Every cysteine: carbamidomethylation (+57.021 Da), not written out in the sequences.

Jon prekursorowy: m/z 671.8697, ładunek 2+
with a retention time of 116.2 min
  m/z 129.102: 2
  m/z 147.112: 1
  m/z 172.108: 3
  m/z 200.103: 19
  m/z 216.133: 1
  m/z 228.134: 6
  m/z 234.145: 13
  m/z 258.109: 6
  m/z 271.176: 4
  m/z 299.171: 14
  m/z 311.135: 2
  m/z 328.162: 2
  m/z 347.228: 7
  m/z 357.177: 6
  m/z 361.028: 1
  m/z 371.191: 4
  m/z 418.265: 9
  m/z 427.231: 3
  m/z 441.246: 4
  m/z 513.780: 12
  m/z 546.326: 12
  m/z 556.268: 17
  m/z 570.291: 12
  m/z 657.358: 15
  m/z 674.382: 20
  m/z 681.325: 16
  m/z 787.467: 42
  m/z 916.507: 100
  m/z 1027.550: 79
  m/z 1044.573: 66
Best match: [+43.0058]-GVVQELQQAISK
Match confidence: probable
Modified residues: carbamylation on the N-terminus
Elemental formula: C57H99N17O20
Matched intensity: 78%
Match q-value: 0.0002
Taxon: Homo sapiens
Order not fixed by the main ion series: G1-V2
Explained peaks:
129.102 → y1-H2O
147.112 → y1
172.108 → a2
200.103 → b2
216.133 → y2-H2O
228.134 → internal VQ
234.145 → y2
258.109 → internal QE
271.176 → a3
299.171 → b3
328.162 → internal QQA
347.228 → y3
357.177 → internal VQE
371.191 → internal QEL
418.265 → y4
427.231 → b4
441.246 → internal LQQA
513.780 → y9-H2O^2
546.326 → y5
556.268 → b5
657.358 → y6-NH3
674.382 → y6
787.467 → y7
916.507 → y8
1044.573 → y9

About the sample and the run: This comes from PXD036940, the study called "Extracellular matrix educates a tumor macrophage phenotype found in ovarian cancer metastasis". The sample under study is from Homo sapiens. Experimental condition: clinical group: ovarian cancer metastasis; extract: ECM enrichment, urea solubilization, trypsin digest. Protease for the digest: trypsin. For these measurements the instrument was Q Exactive.